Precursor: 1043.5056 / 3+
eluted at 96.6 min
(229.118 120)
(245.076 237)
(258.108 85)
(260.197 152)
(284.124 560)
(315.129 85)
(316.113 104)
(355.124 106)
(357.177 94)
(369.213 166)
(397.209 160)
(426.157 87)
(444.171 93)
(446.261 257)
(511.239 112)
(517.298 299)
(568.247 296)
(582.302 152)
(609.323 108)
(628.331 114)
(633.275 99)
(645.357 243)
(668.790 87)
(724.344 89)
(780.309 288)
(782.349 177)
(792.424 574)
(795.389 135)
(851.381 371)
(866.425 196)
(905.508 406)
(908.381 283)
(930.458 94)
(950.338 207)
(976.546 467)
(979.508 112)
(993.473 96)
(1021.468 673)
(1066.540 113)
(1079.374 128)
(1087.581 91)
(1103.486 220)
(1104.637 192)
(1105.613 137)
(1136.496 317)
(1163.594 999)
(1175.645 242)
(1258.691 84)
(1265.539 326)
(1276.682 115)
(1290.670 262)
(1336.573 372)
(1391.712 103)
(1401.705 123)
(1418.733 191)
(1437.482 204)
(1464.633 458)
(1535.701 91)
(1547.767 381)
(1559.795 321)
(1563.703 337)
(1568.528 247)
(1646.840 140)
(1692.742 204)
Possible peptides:
#1 QANRDPDAGIDEAQVEQDAQALFQAGELK at M+1	65%
#2 Q(deam)ANRDPDAGIDEAQVEQDAQALFQAGELK	20%
Protein match: Annexin A5 (ANXA5, P08758) | Residues: 158-186 | Protein's organism: Homo sapiens
Fragment annotation, taking the likeliest candidate: 1021.47 is b10-NH3 | 792.42 is y7 | 284.12 is internal PDA | 976.55 is y9 | 1464.63 is b14-NH3 | 905.51 is y8 | 1547.77 is y14 | 1336.57 is b13-NH3 | 1563.70 is b15-NH3 | 1265.54 is b12-NH3 | 1136.50 is b11-NH3 | 517.30 is y5 | 568.25 is b5-NH3 | 908.38 is b9-NH3 | 1290.67 is y12 | 446.26 is y4 | 645.36 is y6 | 1175.65 is y11 | 245.08 is internal DE | 1103.49 is b21-NH3^2 | 1692.74 is b16-NH3 | 1418.73 is y13 | 782.35 is b15-NH3^2 | 260.20 is y2 | 1646.84 is y15 | 1401.71 is y13-NH3 | 229.12 is internal ID | 628.33 is y6-NH3 | 511.24 is b10-NH3^2 | 316.11 is internal DEA | 633.28 is b12-NH3^2 | 357.18 is internal QVE | 444.17 is internal DEAQ | 1087.58 is y10-NH3 | 668.79 is b13-NH3^2 | 315.13 is internal QDA | 258.11 is internal EQ

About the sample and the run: The sample material stems from Homo sapiens. Experimental condition: material: lung tissue; clinical group: adjacent non-malignant lung tissue; method: nanoLC-MS/MS, Q Exactive Plus, data-dependent, label-free. Fragmentation | HCD.